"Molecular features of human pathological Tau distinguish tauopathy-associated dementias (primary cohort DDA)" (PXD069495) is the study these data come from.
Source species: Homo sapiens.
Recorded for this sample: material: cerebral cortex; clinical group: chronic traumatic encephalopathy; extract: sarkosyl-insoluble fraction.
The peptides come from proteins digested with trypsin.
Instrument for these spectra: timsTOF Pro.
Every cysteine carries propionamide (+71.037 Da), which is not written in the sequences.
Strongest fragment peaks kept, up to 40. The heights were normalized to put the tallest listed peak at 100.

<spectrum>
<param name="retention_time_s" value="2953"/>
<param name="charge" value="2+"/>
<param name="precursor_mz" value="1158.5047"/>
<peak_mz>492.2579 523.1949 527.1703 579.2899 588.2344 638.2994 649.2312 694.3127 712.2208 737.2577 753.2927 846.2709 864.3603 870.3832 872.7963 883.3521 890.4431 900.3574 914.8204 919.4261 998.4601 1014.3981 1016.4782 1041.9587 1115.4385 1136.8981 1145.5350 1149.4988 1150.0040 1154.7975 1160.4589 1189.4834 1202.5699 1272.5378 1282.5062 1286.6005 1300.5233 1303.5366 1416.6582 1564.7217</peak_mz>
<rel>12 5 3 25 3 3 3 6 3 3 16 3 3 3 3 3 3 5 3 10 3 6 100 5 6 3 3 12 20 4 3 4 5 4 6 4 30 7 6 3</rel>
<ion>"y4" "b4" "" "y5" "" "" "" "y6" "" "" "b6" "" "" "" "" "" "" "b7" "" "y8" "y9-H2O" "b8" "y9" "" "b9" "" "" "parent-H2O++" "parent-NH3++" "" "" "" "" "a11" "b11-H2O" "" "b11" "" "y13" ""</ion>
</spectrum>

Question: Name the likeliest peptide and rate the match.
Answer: FSCNTEFNTGQPPQDSPYGR
Reliability: confident, 99%

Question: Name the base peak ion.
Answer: m/z 1016.4782, ion y9, the last 9 residues (PPQDSPYGR), charge 1+.